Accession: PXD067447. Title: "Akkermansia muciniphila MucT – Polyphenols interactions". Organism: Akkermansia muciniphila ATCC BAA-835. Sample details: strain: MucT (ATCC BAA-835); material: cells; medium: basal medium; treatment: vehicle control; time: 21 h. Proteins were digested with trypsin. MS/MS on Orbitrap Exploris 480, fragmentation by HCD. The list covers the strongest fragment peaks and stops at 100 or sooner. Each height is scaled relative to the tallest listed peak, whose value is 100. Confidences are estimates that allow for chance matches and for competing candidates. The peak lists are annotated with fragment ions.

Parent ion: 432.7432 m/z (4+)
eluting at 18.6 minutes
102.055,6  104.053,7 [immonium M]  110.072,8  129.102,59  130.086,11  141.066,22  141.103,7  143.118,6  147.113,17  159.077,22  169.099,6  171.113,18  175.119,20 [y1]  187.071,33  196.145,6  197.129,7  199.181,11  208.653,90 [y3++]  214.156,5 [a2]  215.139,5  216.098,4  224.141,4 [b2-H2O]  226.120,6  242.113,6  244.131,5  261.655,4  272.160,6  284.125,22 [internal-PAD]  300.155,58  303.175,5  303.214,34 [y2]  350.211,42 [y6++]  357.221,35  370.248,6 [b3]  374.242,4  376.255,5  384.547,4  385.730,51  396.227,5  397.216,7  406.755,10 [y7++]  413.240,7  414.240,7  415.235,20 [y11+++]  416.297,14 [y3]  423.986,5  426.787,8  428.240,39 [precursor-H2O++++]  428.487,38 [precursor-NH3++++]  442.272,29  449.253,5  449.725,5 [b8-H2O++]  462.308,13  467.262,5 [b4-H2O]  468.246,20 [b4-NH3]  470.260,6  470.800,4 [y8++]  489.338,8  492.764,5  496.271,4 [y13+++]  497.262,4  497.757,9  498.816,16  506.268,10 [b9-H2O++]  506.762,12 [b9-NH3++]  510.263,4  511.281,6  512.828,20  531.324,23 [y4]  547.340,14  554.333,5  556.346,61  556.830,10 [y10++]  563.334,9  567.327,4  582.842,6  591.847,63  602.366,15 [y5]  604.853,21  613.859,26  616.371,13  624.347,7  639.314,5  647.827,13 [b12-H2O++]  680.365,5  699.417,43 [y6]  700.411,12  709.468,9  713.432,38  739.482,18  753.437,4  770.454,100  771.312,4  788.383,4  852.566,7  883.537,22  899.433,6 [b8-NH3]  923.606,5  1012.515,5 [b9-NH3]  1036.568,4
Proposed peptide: QLKDMGDKLPADLKR, probability 50%; alternatively QLKDMGDKIPADLKR, probability 50%
Probable co-eluting peptide: IGELIGPGGKNIK (3+), giving y1 147.11, b2 171.11, b3 300.16, y3 374.24, b4 413.24, y7 713.43, y8 770.45, y9 883.54